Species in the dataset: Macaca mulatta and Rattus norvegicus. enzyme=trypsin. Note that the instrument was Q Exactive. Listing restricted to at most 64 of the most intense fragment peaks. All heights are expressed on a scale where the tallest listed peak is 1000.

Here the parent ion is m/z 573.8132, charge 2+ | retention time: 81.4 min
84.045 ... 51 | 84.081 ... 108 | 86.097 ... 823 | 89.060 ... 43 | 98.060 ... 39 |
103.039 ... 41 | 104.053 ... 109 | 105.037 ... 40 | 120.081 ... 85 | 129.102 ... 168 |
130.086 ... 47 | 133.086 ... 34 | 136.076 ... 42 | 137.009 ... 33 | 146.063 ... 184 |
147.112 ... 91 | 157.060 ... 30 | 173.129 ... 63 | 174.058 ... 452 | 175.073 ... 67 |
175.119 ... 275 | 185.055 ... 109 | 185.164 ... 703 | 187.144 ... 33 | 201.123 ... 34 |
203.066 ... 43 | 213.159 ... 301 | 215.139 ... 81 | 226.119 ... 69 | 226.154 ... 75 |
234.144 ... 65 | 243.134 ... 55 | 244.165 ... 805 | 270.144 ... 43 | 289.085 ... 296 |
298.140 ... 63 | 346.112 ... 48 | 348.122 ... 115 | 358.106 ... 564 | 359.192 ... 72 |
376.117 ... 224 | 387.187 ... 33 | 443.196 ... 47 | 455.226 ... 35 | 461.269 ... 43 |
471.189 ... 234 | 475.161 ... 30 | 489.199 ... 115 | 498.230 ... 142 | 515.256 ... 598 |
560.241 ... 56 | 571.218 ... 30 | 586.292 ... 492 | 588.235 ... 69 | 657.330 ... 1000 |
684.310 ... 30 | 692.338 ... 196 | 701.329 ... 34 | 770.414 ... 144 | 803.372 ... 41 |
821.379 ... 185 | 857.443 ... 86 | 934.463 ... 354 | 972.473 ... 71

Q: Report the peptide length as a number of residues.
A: A total of 10 residues.

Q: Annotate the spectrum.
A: 147.112: y1 +K, 234.144: y2 +S, 461.269: y4 +NI, 692.338: y6 +CQ, 821.379: y7 +E, 934.463: y8 +L, 213.159: b2 +LV, 129.102: y1-H2O, 130.086: y1-NH3, 803.372: y7-H2O, 185.164: a2, 475.161: int(ECQN), 84.045: imm. E-H2O, 84.081: imm. K-NH3, 86.097: imm. L/I

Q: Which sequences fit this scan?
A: LVLECQNISK (very high)

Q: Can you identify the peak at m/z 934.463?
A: The signal at m/z 934.463 is annotated y8: the last 8 residues (LECQNISK), charge 1+.

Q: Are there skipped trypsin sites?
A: No, none.

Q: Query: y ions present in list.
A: y1, y2, y4, y6, y7 and y8.

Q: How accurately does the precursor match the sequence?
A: Using the theoretical m/z of 573.8130, one obtains an error of +0.4 ppm.